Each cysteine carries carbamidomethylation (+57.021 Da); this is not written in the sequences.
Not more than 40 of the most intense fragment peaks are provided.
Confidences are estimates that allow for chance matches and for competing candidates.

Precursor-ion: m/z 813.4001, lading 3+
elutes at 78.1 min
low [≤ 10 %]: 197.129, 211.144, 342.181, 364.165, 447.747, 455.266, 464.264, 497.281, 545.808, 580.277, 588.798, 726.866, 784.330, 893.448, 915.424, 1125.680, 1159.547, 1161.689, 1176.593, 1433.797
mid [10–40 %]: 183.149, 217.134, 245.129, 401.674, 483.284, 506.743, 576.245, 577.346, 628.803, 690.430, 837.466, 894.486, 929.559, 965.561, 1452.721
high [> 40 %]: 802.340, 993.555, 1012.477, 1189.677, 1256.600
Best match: no reliable match

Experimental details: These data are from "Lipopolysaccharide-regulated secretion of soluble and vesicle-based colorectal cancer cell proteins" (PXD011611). This one is from Homo sapiens. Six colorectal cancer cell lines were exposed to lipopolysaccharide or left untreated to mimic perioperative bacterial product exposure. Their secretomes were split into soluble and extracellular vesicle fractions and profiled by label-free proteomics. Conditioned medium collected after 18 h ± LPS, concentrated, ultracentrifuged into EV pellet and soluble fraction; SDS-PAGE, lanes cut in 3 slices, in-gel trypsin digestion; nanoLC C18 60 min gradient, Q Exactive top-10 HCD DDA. Conditions of this sample: health: colorectal cancer. Digestion of the proteins employed trypsin. MS/MS on Q Exactive, fragmentation by HCD.